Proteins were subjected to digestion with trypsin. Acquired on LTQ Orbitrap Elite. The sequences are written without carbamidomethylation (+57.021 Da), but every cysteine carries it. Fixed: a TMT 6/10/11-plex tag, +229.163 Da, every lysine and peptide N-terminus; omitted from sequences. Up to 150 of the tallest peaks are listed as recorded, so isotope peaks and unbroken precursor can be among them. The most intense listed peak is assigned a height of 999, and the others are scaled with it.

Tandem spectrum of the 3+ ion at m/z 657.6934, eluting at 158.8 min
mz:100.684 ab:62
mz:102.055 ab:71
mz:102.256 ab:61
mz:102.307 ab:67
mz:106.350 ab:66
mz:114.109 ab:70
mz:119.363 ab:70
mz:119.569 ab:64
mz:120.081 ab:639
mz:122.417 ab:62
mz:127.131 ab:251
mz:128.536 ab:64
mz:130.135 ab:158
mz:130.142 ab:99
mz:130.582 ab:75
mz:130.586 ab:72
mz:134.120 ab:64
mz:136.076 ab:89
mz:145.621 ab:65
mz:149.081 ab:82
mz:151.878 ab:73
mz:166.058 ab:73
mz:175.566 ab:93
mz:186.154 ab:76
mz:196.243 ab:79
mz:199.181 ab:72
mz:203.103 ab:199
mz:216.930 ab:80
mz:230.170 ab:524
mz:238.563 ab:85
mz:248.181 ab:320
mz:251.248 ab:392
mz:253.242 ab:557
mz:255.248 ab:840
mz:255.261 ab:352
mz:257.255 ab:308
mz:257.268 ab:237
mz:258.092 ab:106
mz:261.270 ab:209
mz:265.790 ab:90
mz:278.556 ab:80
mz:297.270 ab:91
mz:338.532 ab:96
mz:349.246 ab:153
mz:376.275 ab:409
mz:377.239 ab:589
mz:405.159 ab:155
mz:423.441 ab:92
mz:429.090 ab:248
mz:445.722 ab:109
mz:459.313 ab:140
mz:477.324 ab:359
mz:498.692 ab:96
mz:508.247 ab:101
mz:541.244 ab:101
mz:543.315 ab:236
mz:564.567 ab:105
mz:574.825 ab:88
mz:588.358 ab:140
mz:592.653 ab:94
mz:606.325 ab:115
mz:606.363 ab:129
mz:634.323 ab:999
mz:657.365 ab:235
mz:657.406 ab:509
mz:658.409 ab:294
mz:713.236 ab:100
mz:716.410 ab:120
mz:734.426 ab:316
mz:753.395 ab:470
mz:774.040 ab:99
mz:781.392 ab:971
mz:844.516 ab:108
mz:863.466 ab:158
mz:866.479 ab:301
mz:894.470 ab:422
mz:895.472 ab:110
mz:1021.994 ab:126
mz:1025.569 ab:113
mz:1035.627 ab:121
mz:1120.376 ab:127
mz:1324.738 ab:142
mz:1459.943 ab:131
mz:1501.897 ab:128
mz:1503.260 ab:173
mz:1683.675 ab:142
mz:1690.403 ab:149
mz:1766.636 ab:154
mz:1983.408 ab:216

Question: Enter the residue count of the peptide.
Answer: It has 13 residues.

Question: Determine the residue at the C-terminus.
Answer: Lysine [K].

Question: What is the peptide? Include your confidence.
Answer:
1) FPCFLLTEGAETK (confident, 99%)

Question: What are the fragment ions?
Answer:
y1	376.275
y2	477.324
y3	606.363
y5	734.426
y6	863.466
b1	377.239
b3	634.323
b4	781.392
b5	894.470
y2-H2O	459.313
y3-H2O	588.358
y5-H2O	716.410
a1	349.246
a3	606.325
a4	753.395
a5	866.479
internal PCF	405.159
Imm-E	102.055
Imm-F	120.081
cleaved tag	230.170
reporter ion	127.131
reporter ion	130.135
reporter ion	130.142
b5+i	895.472

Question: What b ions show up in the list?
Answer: b1, b3, b4 and b5.

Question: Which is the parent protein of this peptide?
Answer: Peroxisomal sarcosine oxidase (A0A3Q2CPC8), residues 242 to 254.

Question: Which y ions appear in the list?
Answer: y1, y2, y3, y5 and y6.

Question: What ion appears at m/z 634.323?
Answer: Ion b3 is the peak at m/z 634.323: the first 3 residues (FPC), charge 1+.